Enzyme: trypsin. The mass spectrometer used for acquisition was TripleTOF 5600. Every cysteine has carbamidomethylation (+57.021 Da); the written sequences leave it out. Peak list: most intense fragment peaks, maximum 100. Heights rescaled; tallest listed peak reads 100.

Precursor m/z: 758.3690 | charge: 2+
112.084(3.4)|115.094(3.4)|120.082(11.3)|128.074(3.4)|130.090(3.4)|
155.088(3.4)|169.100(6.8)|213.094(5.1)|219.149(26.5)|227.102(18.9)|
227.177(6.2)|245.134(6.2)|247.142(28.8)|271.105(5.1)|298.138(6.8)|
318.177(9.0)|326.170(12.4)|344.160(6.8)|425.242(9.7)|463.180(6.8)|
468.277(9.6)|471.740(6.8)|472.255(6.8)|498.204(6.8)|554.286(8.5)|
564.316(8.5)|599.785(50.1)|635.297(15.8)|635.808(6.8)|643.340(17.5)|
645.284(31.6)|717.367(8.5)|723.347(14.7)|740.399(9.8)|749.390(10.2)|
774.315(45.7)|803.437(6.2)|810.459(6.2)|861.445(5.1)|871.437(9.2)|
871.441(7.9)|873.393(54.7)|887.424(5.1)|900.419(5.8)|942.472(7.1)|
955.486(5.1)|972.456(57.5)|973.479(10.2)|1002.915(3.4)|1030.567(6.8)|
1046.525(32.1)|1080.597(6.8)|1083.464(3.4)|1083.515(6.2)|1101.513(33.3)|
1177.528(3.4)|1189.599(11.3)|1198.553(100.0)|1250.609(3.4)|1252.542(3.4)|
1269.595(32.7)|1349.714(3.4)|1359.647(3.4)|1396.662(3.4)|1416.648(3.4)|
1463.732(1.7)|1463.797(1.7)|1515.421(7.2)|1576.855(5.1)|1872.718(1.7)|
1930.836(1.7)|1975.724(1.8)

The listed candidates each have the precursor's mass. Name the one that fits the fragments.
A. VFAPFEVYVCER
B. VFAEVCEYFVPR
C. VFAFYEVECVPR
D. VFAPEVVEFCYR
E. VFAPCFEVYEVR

Answer: D, VFAPEVVEFCYR. Matched b and y ion counts: 8 for A, 7 for B, 7 for C, 15 for D and 8 for E.

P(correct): 0.99
Matched peaks: 498.204 -> y3, 645.284 -> y4, 774.315 -> y5, 873.393 -> y6, 972.456 -> y7, 1101.513 -> y8, 1198.553 -> y9, 599.785 -> y9++, 1269.595 -> y10, 635.297 -> y10++, 1416.648 -> y11, 247.142 -> b2, 318.177 -> b3, 643.340 -> b6, 871.441 -> b8, 1252.542 -> y10-NH3, 219.149 -> a2, 227.102 -> internal PE, 298.138 -> internal APE, 326.170 -> internal PEV, 120.082 -> immonium F